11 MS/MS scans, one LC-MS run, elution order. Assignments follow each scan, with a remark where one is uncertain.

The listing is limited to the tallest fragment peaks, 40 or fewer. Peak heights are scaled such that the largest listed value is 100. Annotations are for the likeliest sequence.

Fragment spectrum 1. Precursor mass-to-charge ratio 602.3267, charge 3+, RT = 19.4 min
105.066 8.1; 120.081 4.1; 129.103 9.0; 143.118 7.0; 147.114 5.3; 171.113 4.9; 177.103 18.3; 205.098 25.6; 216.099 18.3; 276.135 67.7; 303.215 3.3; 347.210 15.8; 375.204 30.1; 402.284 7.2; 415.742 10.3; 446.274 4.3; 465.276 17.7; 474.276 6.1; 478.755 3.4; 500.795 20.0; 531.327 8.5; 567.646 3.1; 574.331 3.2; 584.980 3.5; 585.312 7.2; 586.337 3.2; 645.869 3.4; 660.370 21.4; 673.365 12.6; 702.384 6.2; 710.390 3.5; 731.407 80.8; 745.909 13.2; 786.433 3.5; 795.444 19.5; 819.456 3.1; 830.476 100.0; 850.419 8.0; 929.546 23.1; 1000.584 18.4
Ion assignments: 120.081 F immonium | 129.103 y1-H2O | 143.118 internal AV-CO | 147.114 y1 | 171.113 internal AV | 177.103 internal GF-CO | 205.098 internal GF | 276.135 internal GFA | 303.215 y2 | 375.204 internal GFAV | 402.284 y3 | 415.742 y7++ | 465.276 y8++ | 500.795 y9++ | 531.327 y4 | 574.331 y10++ | 660.370 y5 | 731.407 y6 | 830.476 y7 | 929.546 y8 | 1000.584 y9
Sequence: AGEQGRGFAVVAEEVRK isolated at M+2
Probability: 0.99
Other possibilities: none found
Calculated monoisotopic mass: 1801.9435 Da; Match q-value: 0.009; Neutral mass: 1803.958 Da (M+2 peak)

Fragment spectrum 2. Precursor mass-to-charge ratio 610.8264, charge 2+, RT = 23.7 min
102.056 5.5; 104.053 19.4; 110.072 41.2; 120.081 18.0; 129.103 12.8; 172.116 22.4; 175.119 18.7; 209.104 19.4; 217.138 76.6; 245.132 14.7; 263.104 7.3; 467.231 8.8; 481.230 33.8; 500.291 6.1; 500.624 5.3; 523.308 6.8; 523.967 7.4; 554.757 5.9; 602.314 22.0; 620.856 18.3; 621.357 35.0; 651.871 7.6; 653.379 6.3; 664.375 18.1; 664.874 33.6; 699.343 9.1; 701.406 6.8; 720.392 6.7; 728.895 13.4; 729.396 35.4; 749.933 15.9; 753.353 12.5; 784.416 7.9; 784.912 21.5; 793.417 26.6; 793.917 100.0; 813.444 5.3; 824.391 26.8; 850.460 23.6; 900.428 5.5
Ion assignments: 102.056 E immonium | 120.081 F immonium | 175.119 y1 | 467.231 y8-NH3++ | 602.314 prec-NH3++ | 699.343 b6
Sequence: RNEVAEIFSR
Probability: 0.45
Other possibilities: none found
Neutral mass: 1219.638 Da

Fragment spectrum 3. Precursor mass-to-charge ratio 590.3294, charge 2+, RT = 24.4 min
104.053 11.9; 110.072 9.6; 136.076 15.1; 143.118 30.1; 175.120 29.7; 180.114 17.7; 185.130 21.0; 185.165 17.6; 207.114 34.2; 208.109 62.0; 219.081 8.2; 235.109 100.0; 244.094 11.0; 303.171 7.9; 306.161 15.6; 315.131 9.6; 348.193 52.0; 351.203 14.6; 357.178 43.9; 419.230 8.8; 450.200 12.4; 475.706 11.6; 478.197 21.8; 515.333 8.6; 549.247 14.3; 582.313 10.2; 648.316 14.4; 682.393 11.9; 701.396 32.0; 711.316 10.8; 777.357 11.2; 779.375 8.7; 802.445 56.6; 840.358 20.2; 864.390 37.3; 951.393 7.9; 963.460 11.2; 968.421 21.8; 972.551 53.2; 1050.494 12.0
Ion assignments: none
Sequence: no reliable match
Neutral mass: 1178.644 Da

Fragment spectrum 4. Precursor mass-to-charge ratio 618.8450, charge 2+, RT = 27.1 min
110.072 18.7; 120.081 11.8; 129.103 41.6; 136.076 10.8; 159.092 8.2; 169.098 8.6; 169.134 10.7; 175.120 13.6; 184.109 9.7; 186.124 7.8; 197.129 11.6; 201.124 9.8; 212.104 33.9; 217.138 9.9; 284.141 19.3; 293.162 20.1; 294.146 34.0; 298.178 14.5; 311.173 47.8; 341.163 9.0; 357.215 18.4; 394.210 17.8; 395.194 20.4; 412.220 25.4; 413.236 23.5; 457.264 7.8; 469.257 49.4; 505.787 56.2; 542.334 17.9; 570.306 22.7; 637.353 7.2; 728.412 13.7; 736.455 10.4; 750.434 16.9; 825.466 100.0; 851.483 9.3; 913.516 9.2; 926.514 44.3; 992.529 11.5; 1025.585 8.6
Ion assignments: 159.092 W immonium | 169.098 internal PA | 169.134 internal PV-CO | 184.109 a2 | 186.124 internal GK | 197.129 internal PV | 201.124 internal VT | 212.104 b2 | 284.141 internal PW | 293.162 b3-H2O | 294.146 b3-NH3 | 298.178 internal PVT | 311.173 b3 | 341.163 internal PWG | 357.215 y4 | 394.210 b4-H2O | 395.194 b4-NH3 | 412.220 b4 | 413.236 y8++ | 469.257 internal PWGK | 542.334 y6 | 637.353 internal PWGKPA | 728.412 y7 | 825.466 y8 | 926.514 y9 | 1025.585 y10
Sequence: NPVTPWGKPALG
Probability: 0.99
Other possibilities: none found
Calculated monoisotopic mass: 1235.6663 Da; Mass error: +7.4 ppm; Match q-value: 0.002; Neutral mass: 1235.675 Da

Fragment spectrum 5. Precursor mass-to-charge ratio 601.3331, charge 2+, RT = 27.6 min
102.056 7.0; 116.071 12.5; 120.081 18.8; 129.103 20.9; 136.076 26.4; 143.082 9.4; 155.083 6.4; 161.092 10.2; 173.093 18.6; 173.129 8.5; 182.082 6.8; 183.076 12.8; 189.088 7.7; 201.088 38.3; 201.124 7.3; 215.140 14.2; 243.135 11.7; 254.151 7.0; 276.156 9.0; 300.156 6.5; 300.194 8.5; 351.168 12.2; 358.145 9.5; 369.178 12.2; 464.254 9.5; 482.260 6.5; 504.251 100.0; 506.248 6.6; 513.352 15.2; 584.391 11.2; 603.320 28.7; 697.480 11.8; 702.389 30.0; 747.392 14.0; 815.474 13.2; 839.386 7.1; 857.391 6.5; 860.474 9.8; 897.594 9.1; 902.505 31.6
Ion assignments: 102.056 a1 | 129.103 y1-H2O | 173.093 a2 | 173.129 internal SL-CO | 183.076 b2-H2O | 201.088 b2 | 201.124 internal SL | 276.156 y2 | 300.156 b3 | 300.194 internal VSL | 358.145 internal PME | 369.178 b4-H2O | 482.260 b5-H2O | 504.251 y4 | 603.320 y5 | 702.389 y6 | 815.474 y7 | 902.505 y8
Sequence: EAVSLVVPMEK
Probability: 0.99
Other possibilities: none found
Calculated monoisotopic mass: 1200.6424 Da; Mass error: +7.7 ppm; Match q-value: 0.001; Neutral mass: 1200.652 Da

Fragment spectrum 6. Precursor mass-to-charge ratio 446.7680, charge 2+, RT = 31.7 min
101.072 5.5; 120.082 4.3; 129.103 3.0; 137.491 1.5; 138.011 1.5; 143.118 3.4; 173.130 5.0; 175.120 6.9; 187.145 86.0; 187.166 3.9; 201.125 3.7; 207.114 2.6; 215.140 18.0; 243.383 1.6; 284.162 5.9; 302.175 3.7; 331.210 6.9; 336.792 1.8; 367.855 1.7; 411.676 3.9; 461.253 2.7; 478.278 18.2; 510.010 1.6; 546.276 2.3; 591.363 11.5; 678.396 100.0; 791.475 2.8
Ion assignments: 120.082 F immonium | 173.130 internal LS-CO | 175.120 y1 | 187.145 a2 | 201.125 internal LS | 215.140 b2 | 284.162 b3-H2O | 302.175 b3 | 331.210 y3 | 461.253 y4-NH3 | 478.278 y4 | 591.363 y5 | 678.396 y6 | 791.475 y7
Sequence: TLSLFGVR
Probability: 0.99
Other possibilities: none found
Calculated monoisotopic mass: 891.5178 Da; Mass error: +4.1 ppm; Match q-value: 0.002; Neutral mass: 891.521 Da

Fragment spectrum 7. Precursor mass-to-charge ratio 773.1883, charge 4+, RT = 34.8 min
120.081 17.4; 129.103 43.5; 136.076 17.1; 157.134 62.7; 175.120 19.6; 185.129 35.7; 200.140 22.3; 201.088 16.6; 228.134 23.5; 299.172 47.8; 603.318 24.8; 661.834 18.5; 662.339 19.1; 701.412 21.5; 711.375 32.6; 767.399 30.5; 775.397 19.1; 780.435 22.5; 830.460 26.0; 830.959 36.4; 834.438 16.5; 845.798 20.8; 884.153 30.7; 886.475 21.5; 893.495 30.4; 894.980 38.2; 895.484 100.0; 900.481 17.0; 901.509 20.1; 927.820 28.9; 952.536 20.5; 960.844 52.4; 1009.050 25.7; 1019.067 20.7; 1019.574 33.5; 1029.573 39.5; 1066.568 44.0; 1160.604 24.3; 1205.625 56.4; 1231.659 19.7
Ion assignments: 136.076 Y immonium | 157.134 a2 | 175.120 y1 | 185.129 b2 | 228.134 internal AGV | 299.172 b3 | 603.318 y11++ | 893.495 y16-NH3++ | 1019.067 y18++ | 1019.574 y18++ M+1 | 1205.625 y11
Sequence: ALNLAGVNVTVPHKEKVIPYLDELTAGAR isolated at M+1
Probability: 0.60
Other possibilities: none found
Neutral mass: 3088.724 Da (M+1 peak)

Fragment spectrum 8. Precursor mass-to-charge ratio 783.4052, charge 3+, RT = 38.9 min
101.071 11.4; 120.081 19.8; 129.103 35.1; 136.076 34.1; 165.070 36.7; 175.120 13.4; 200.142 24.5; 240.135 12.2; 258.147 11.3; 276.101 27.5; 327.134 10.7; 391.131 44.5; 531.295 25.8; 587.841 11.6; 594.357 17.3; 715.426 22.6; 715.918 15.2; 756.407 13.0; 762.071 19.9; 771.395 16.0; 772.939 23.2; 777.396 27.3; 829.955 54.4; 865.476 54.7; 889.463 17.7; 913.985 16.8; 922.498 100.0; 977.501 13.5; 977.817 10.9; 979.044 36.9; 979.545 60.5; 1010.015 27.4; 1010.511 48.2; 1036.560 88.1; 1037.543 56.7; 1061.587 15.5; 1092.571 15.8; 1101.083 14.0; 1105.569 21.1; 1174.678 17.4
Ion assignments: 101.071 Q immonium | 175.120 y1 | 258.147 y5-NH3++ | 276.101 b2 | 327.134 b3-CH4SO | 391.131 b3 | 594.357 y11++ | 715.426 y13++ | 772.939 y14++ | 777.396 prec-NH3+++ | 829.955 y15++ | 865.476 y16++ | 913.985 y17-NH3++ | 922.498 y17++ | 979.044 y18++ | 979.545 y18++ M+1 | 1036.560 y19++
Sequence: M(ox)QDLNANDIEAAIRMIKGTAR isolated at M+1
Probability: 0.90
Other possibilities: none found
Calculated monoisotopic mass: 2346.1784 Da; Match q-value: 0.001; Neutral mass: 2347.194 Da (M+1 peak)

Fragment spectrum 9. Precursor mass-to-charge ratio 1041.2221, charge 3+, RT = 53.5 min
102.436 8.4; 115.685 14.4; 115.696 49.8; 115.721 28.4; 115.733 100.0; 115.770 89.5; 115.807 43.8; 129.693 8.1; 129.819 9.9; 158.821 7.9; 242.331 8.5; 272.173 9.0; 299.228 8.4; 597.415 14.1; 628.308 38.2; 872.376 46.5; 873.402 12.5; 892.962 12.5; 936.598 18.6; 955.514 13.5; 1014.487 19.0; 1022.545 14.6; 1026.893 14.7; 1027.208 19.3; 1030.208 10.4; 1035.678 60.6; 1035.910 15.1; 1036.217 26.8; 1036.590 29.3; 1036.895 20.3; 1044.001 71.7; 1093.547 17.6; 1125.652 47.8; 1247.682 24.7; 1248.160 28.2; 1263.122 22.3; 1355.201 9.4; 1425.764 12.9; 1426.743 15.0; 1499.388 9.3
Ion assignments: none
Sequence: no reliable match
Neutral mass: 3120.644 Da

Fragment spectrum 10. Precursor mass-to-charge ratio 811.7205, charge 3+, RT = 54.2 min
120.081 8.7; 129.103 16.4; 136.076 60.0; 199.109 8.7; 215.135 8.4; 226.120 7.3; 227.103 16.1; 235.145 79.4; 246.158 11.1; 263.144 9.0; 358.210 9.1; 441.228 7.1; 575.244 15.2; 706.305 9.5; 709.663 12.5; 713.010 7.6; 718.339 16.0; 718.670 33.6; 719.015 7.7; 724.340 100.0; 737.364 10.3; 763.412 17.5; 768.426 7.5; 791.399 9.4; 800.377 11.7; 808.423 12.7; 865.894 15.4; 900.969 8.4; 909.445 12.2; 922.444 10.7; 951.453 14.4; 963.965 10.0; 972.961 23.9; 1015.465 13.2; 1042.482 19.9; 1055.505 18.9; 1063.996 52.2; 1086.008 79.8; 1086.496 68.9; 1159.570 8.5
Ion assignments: 136.076 Y immonium | 235.145 a2 | 246.158 y2 | 263.144 b2 | 724.340 y19+++ | 737.364 y6 | 800.377 y14++ | 865.894 y15++ | 909.445 y8 | 922.444 y16++ | 963.965 y17-H2O++ | 972.961 y17++ | 1086.008 y19++
Sequence: YVPETLMPALEELTAAYQEAR and a calcium ion in place of two protons (+37.947 Da), position not fixed by the fragments
Probability: 0.40
Other possibilities: none found
Neutral mass: 2432.140 Da

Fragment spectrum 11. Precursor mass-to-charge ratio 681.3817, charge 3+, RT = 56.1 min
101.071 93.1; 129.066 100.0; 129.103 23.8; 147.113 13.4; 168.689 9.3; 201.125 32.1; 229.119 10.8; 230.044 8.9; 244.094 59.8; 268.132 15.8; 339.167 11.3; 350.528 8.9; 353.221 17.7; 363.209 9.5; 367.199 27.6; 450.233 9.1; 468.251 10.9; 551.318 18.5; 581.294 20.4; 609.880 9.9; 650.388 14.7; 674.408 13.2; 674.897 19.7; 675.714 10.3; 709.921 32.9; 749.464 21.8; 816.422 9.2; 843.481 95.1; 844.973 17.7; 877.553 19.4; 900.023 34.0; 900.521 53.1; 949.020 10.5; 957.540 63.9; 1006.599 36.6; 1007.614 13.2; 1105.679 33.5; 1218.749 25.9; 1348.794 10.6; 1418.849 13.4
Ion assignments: 101.071 a2 | 129.066 b2 | 129.103 y1-H2O | 147.113 y1 | 201.125 internal DL-CO | 229.119 internal DL | 244.094 b3 | 268.132 internal LN(-nh3)G | 339.167 b4-H2O | 367.199 y3 | 551.318 y5 | 609.880 y11++ | 650.388 y6 | 674.408 y12++ | 675.714 prec-NH3+++ | 709.921 y13++ | 749.464 y7 | 843.481 y16++ | 877.553 y8 | 900.023 y17++ | 900.521 y17++ M+1 | 949.020 y18-NH3++ | 957.540 y18++ | 1006.599 y9 | 1105.679 y10 | 1218.749 y11 | 1418.849 y13
Sequence: GADLN(-nh3)GLAELVEKVVALGYK
Probability: 0.70
Other possibilities: none found
Neutral mass: 2041.123 Da

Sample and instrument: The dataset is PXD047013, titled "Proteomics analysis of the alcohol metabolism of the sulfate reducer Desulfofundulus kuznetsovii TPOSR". The sample was sourced from Desulfofundulus sp. TPOSR. Experimental condition: strain: TPOSR (DSM 110707); genome: GCF_011393055.1; material: cells; treatment: lactate (20 mM) as electron donor; time: mid-exponential phase. Cleaved with trypsin. Instrument used: Orbitrap Exploris 480. Fragmentation used: HCD.